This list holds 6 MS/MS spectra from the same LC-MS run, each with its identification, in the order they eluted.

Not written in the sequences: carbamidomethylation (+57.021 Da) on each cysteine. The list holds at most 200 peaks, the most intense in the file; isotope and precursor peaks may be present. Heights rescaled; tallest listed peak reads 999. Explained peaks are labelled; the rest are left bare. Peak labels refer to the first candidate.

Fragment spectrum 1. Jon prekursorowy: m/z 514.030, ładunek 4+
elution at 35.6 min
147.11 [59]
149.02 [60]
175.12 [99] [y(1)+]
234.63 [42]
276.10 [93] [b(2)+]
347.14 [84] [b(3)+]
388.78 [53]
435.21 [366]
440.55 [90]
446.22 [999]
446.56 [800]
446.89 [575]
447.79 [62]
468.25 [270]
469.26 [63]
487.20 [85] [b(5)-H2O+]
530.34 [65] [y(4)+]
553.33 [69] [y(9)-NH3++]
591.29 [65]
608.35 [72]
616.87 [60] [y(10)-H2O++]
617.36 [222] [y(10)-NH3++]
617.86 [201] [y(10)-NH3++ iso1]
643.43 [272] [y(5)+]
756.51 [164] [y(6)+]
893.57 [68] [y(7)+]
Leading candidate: M(ox)QAASGQLQQTHLLKQVR
Probability correct: 0.90
Cleavages seen: 7 of 17; Organism: Klebsiella pneumoniae; Measured neutral mass: 2052.091 Da; Residues the ladder does not order: M1-Q2, A4-T11, K15-V17

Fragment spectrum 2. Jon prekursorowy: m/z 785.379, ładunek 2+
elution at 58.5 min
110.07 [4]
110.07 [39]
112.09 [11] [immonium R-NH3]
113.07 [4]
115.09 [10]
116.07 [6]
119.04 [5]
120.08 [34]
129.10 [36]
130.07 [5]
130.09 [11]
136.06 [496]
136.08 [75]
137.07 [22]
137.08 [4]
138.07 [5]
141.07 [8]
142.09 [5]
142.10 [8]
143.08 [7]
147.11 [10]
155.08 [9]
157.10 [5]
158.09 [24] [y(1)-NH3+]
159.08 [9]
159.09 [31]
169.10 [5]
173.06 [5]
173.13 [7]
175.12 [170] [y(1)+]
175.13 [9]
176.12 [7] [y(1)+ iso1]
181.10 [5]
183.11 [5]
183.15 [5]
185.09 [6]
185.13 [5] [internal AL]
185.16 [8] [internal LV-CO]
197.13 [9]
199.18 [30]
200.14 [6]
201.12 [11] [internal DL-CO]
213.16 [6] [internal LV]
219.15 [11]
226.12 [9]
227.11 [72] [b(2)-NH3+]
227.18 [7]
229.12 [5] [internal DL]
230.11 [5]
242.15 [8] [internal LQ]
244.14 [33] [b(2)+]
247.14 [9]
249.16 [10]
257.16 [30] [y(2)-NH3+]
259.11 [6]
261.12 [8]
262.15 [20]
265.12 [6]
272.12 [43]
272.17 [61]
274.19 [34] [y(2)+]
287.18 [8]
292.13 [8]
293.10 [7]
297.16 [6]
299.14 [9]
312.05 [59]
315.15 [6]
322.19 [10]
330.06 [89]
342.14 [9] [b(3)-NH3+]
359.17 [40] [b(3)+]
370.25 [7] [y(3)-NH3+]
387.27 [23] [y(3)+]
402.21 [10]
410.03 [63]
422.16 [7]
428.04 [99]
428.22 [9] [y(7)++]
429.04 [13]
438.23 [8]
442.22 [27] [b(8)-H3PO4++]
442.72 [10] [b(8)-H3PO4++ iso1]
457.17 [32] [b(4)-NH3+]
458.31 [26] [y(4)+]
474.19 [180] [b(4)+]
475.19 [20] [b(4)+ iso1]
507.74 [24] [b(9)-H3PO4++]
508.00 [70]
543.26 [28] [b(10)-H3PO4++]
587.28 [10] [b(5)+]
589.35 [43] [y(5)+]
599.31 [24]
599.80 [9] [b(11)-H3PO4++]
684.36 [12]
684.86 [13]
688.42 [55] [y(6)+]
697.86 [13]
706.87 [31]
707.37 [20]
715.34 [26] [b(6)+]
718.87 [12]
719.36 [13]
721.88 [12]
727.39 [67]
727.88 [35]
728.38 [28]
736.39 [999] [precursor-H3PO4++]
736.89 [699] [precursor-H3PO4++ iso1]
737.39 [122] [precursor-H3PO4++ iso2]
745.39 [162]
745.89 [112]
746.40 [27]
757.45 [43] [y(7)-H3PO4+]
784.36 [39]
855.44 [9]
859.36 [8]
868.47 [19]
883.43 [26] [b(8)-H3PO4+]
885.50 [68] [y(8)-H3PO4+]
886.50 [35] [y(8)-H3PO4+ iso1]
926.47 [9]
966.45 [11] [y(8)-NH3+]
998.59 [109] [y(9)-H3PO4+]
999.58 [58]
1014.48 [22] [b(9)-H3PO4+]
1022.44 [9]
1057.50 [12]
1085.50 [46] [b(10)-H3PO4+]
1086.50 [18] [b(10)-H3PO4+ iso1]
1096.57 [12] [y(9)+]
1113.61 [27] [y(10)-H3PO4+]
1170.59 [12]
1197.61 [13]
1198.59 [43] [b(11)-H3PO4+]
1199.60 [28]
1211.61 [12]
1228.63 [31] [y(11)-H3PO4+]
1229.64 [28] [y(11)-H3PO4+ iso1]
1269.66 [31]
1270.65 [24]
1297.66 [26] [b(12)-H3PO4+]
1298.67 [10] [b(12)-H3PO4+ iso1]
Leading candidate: SRDDLQS(ph)VMALVR
Probability correct: 0.99
Cleavages seen: 11 of 12; Organism: Klebsiella pneumoniae; Measured neutral mass: 1568.743 Da; Residues the ladder does not order: S1-R2

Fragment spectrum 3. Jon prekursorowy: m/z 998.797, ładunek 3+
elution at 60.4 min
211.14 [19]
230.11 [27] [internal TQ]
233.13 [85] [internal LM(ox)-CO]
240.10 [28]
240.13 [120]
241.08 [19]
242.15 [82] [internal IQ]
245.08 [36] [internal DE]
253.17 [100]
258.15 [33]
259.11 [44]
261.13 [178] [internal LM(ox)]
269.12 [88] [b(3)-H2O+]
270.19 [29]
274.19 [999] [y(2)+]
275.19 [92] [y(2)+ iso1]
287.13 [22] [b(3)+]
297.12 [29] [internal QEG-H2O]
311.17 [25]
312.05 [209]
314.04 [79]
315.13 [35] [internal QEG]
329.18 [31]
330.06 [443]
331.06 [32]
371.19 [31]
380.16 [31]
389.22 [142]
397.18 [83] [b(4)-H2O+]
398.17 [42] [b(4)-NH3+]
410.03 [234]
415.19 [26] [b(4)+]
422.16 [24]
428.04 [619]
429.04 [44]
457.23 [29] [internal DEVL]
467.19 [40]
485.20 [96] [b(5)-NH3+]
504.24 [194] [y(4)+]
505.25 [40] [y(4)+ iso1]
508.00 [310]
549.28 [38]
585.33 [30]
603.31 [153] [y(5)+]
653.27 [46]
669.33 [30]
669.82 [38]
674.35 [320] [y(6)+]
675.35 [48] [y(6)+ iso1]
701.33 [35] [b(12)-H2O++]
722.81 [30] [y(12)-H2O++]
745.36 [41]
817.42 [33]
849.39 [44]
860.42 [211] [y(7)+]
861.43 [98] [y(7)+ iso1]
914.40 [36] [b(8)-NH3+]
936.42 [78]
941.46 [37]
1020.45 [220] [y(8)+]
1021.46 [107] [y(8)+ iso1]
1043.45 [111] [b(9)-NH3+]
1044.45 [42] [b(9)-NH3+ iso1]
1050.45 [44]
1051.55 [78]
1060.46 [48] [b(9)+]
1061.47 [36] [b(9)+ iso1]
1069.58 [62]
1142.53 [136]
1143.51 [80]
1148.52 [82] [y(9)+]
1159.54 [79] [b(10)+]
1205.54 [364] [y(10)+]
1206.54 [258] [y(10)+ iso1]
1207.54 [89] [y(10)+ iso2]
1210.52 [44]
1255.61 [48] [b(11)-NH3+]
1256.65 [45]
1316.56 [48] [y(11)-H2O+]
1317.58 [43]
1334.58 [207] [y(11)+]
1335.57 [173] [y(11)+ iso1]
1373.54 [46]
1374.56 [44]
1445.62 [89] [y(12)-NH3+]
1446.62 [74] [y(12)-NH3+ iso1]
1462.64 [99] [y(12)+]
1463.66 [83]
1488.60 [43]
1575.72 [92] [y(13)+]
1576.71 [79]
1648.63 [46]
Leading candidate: QGTQSWKDEVLM(ox)IQEGQCWAVDDVR
Probability correct: 0.99
Cleavages seen: 15 of 24; Measured neutral mass: 2993.369 Da; Residues the ladder does not order: Q1-T3, S5-E9, L11-M12, V24-R25
Probable co-eluting peptide: ASVAWFFEGCGHCDYCNSGNETLCR (3+, m/z 999.73): b(3)+ 258.15, b(4)+ 329.18, y(4)+ 549.28, y(7)+ 849.39, y(8)+ 936.42

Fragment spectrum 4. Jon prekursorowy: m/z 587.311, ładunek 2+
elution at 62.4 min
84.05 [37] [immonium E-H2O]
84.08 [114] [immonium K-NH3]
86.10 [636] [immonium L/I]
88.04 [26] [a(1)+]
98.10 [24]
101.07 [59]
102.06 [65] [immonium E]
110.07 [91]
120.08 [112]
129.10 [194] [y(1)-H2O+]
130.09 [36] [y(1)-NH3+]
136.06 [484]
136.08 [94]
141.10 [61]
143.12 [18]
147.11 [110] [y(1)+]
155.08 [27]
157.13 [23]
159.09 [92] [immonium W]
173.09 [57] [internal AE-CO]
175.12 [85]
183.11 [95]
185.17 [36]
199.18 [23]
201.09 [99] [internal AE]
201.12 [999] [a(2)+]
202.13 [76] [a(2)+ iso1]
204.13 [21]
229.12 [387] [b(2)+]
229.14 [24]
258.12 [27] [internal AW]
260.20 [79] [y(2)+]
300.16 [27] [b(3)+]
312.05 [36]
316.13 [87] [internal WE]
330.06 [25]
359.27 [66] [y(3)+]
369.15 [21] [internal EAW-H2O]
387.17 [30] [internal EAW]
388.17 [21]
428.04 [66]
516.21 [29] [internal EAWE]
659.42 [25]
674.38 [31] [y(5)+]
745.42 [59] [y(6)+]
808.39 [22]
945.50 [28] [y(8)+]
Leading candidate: DLAEAWEVLK
Probability correct: 0.99
Cleavages seen: 7 of 9; Measured neutral mass: 1172.607 Da; Residues the ladder does not order: D1-L2, W6-E7

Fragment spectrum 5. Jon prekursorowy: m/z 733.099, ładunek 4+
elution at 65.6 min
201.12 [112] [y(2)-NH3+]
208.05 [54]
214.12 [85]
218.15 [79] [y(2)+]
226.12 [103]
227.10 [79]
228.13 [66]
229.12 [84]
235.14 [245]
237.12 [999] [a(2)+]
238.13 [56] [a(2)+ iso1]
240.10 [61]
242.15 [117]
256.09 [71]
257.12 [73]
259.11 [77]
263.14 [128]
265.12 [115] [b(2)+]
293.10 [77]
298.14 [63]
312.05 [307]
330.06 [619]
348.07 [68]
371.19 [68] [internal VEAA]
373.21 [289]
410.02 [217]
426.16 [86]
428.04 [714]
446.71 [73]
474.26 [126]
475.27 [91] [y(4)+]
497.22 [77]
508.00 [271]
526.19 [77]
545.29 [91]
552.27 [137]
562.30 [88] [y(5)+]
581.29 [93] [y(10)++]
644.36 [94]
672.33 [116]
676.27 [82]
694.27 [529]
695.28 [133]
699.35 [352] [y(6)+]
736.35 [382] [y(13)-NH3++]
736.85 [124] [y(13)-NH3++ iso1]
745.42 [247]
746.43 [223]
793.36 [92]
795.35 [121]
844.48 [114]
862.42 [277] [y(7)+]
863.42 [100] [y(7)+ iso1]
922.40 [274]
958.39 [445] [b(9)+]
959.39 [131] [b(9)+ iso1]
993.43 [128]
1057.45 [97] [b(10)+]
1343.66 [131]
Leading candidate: TYPAHSDADVEAALQQADALYHSAWAK
Probability correct: 0.90
Cleavages seen: 9 of 26; Measured neutral mass: 2928.367 Da; Residues the ladder does not order: T1-Y2, P3-D9, E11-A17, D18-L20, A24-W25, A26-K27

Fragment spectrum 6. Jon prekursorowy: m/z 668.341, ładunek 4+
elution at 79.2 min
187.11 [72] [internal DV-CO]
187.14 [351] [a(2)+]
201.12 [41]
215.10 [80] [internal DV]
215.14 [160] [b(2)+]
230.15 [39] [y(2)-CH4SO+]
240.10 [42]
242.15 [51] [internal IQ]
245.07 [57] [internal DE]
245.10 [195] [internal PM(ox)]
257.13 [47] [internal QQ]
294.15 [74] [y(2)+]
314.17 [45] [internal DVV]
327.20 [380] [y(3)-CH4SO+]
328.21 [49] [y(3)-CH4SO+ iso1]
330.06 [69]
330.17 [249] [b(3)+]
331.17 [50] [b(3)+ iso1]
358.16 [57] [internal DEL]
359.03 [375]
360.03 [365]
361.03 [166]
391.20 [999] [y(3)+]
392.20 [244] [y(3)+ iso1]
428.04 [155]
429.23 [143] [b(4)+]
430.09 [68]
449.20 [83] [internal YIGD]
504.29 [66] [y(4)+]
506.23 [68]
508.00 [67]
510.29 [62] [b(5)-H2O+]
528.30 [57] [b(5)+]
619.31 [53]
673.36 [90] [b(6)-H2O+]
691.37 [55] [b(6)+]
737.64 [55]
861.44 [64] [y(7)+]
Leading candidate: TLDVVYIGDYAVIQQMDELIPM(ox)K
Probability correct: 0.90
Cleavages seen: 9 of 22; Measured neutral mass: 2669.335 Da; Residues the ladder does not order: T1-L2, I7-M16, D17-L19, M22-K23

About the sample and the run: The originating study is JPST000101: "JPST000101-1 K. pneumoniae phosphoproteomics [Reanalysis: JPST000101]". This one is from Klebsiella pneumoniae. The sample: extract: phosphopeptide enrichment. Proteolysis was carried out with trypsin. Measurements were performed with TripleTOF 5600 as the instrument.